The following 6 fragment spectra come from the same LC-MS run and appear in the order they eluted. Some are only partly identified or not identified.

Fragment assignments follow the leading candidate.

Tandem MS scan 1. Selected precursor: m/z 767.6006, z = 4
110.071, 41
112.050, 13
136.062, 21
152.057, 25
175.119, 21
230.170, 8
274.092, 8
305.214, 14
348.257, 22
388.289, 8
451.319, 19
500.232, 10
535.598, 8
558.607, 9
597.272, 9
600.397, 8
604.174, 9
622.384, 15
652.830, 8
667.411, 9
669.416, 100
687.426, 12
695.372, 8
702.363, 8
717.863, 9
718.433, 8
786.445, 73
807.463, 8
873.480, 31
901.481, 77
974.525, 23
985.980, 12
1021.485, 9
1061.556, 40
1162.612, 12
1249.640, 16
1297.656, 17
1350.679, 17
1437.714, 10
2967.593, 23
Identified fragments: y1 = 175.119; y7 = 786.445; y8 = 873.480; y9 = 974.525; y10 = 1061.556; y11 = 1162.612; y12 = 1249.640; y13 = 1350.679; y14 = 1437.714; y21++ = 985.980; b7-H3PO4++ = 500.232; imm(H) = 110.071; intact tag = 305.214
Hits:
- [TMTpro]-GASRS[Phospho]SS[Phospho]PGAGGGHSTSTSTSPATTLQR (0.30)
- [TMTpro]-GASRSS[Phospho]S[Phospho]PGAGGGHSTSTSTSPATTLQR (0.25)
- [TMTpro]-GAS[Phospho]RSSS[Phospho]PGAGGGHSTSTSTSPATTLQR (0.20)
- something unlisted (0.25)
The doubt is over which residue is modified.
Precursor neutral mass: 3066.373 Da

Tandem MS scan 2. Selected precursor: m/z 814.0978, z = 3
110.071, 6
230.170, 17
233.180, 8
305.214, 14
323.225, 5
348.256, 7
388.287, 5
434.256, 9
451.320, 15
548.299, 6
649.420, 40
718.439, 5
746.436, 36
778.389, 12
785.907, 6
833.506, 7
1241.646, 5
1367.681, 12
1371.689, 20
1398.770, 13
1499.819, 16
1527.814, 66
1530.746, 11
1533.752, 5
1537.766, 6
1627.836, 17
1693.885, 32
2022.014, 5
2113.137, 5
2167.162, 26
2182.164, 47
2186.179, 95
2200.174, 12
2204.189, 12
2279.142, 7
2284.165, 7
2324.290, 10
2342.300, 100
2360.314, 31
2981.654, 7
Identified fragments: y1 = 451.320; y3 = 649.420; b1 = 434.256; b2 = 548.299; b4 = 778.389; b7 = 1398.770; b8 = 1527.814; y4-H3PO4 = 718.439; b10-H3PO4 = 1693.885; a8 = 1499.819; internal SK[TMTpro]EP = 746.436; intact tag = 305.214
Hits:
- [TMTpro]-ENTETSK[TMTpro]EPS[Phospho]PTK[TMTpro] (0.95)
Precursor error: -0.0 ppm; Share of listed intensity explained: 34%; Precursor neutral mass: 2439.272 Da; Order not shown by the fragments: T3-E4, T5-K7, P9-S10, P11-T12

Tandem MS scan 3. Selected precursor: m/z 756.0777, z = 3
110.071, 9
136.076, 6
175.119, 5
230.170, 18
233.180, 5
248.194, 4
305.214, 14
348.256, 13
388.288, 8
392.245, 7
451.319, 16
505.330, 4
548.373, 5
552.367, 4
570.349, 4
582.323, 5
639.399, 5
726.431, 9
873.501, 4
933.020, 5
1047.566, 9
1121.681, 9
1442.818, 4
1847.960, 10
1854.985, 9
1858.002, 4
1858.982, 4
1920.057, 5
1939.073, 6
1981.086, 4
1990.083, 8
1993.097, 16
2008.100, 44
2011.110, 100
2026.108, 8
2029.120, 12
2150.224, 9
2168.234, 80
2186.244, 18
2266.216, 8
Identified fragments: y1 = 451.319; y2 = 552.367; y3 = 639.399; y4 = 726.431; y5 = 873.501; y7 = 1047.566; b1 = 392.245; b2 = 505.330; b5-H3PO4 = 1121.681; b8-H3PO4 = 1442.818; precursor = 2266.216; intact tag = 305.214
Hits:
- [TMTpro]-SLS[Phospho]K[TMTpro]DSSFSSTK[TMTpro] (0.60)
- [TMTpro]-SLSK[TMTpro]DS[Phospho]SFSSTK[TMTpro] (0.15)
- [TMTpro]-SLSK[TMTpro]DSS[Phospho]FSSTK[TMTpro] (0.15)
The doubt is over which residue is modified.
Precursor neutral mass: 2265.211 Da

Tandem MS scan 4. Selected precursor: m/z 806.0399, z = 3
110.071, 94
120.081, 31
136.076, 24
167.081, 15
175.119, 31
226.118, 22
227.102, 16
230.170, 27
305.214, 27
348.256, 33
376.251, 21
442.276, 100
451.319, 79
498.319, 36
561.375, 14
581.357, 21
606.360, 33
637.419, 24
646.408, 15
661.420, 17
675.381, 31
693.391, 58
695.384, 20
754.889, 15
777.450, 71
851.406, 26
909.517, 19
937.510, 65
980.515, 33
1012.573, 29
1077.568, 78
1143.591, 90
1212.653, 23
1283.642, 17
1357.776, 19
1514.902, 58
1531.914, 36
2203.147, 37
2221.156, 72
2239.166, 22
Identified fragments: y1 = 175.119; y4 = 442.276; b1 = 376.251; b3 = 606.360; b4 = 693.391; b6 = 937.510; y7-H3PO4 = 695.384; y10-H3PO4 = 980.515; y11-H3PO4 = 1077.568; b4-H2O = 675.381; b8-H3PO4 = 1143.591; a1 = 348.256; a6 = 909.517; imm(H) = 110.071; imm(F) = 120.081; intact tag = 305.214
Hits:
- [TMTpro]-AMVSPFHS[Phospho]PPSTPSS[Phospho]PGIR (0.75)
- [TMTpro]-AMVSPFHS[Phospho]PPSTPS[Phospho]SPGIR (0.15)
The doubt is over which residue is modified.
Precursor neutral mass: 2415.098 Da

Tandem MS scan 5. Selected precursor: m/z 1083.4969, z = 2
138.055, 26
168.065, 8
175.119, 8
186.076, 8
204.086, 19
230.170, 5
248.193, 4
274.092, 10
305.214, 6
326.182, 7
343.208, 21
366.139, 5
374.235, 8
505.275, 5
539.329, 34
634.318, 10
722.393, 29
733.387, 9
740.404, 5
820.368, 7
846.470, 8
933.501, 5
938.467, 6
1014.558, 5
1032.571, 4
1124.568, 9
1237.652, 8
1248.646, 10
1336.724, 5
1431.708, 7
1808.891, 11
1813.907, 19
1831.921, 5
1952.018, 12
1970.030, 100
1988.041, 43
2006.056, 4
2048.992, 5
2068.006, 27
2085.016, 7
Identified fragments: y1 = 175.119; y3 = 343.208; y5 = 539.329; y8 = 820.368; y3-NH3 = 326.182; y8-H3PO4 = 722.393; y10-H3PO4 = 938.467; y12-H3PO4 = 1124.568; y13-H3PO4 = 1237.652; y14-H3PO4 = 1336.724; b2-H3PO4 = 505.275; b3-H3PO4 = 634.318; b4-H3PO4 = 733.387; b5-H3PO4 = 846.470; b6-H3PO4 = 933.501; b7-H3PO4 = 1032.571; b9-H3PO4 = 1248.646; intact tag = 305.214
Hits:
- [TMTpro]-S[Phospho]MEVLSVTDGGS[Phospho]PVPAR (0.99)
Precursor error: -0.4 ppm; Share of listed intensity explained: 36%; Precursor neutral mass: 2164.979 Da; Order not shown by the fragments: S1-D9, G10-S12, P13-V14, P15-A16

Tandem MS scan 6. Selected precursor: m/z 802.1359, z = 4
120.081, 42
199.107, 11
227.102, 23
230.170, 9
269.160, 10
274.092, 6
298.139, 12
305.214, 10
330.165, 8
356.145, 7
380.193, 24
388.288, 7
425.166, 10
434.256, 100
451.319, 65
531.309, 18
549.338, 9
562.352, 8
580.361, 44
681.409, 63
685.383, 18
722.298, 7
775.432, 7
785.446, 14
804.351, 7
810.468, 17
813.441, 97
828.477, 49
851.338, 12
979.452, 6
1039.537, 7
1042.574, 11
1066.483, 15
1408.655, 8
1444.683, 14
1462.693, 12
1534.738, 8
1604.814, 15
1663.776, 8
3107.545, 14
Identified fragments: y1 = 451.319; y2 = 580.361; y3 = 681.409; y4 = 828.477; y6 = 1042.574; b1 = 434.256; b2 = 531.309; b4 = 685.383; b5 = 813.441; b7 = 1039.537; y2-H2O = 562.352; y4-H2O = 810.468; b12-H3PO4 = 1534.738; b13-H3PO4 = 1663.776; a5 = 785.446; internal PE-CO = 199.107; internal PE = 227.102; internal PEA = 298.139; internal TLD = 330.165; internal PEE = 356.145; internal PPGQ = 380.193; imm(F) = 120.081; intact tag = 305.214
Hits:
- [TMTpro]-EPPGQPEES[Phospho]PEAETSTLDVFTEK[TMTpro] (0.95)
Precursor error: -3.2 ppm; Share of listed intensity explained: 80%; Precursor neutral mass: 3204.514 Da; Order not shown by the fragments: P3-G4, P6-E7, E8-L17, D18-V19

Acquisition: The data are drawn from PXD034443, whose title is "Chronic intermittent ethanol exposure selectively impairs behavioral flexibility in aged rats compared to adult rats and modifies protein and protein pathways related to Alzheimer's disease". Species: Rattus norvegicus. Experimental condition: material: hippocampus; time: aged (70 weeks old at start); extract: phosphopeptide enrichment; tmt mix: ethanol gavage and water gavage rats; fraction: 4. The digesting enzyme was trypsin. Measurements were performed with Q Exactive HF as the instrument.